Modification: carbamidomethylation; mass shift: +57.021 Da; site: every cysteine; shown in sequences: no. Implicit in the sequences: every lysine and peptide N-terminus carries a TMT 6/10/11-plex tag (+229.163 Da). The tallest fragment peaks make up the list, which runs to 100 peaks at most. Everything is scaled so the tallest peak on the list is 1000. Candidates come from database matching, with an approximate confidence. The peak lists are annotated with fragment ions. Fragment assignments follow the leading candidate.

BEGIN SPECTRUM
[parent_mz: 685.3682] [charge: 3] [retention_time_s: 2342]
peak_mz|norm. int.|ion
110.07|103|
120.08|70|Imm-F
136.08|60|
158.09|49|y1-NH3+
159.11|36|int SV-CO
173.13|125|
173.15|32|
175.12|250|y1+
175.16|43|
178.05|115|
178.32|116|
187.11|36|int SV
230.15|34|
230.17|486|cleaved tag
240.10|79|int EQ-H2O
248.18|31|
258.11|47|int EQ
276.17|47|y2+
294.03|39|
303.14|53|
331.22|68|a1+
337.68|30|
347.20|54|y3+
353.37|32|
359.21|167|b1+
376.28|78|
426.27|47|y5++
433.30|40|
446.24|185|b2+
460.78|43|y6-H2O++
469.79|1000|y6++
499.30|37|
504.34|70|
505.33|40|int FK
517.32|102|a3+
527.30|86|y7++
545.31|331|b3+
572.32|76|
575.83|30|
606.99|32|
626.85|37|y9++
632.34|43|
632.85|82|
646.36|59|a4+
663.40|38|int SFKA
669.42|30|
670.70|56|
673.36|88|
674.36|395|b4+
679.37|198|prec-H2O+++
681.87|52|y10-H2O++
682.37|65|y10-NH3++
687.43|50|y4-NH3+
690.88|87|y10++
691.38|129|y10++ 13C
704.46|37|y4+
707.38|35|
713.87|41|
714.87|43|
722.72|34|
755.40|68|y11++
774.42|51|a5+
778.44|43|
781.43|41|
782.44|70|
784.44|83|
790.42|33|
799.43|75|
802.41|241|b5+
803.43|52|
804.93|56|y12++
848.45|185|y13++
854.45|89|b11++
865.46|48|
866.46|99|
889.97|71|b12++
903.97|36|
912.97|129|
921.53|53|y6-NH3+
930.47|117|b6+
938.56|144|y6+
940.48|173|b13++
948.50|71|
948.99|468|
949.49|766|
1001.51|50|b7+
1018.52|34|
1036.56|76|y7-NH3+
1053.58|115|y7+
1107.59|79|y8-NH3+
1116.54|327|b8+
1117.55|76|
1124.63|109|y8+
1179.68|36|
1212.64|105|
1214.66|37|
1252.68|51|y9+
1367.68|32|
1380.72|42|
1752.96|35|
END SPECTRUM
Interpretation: ESVEQQADSFKATR (secure, 99%)
Monoisotopic mass: 2053.0846 Da | Precursor mass error: -0.9 ppm | Protein match: Dynamin-like GTPase OPA1, mitochondrial (OPA1, O60313) | Species: Homo sapiens | Residues whose order the peaks leave open: none

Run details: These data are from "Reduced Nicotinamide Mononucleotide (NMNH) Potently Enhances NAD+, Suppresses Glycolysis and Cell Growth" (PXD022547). Taxon: Homo sapiens. The sample: material: cultured cells. The peptides result from digestion with trypsin. The instrument in this experiment was Orbitrap Fusion Lumos; ions were fragmented by HCD.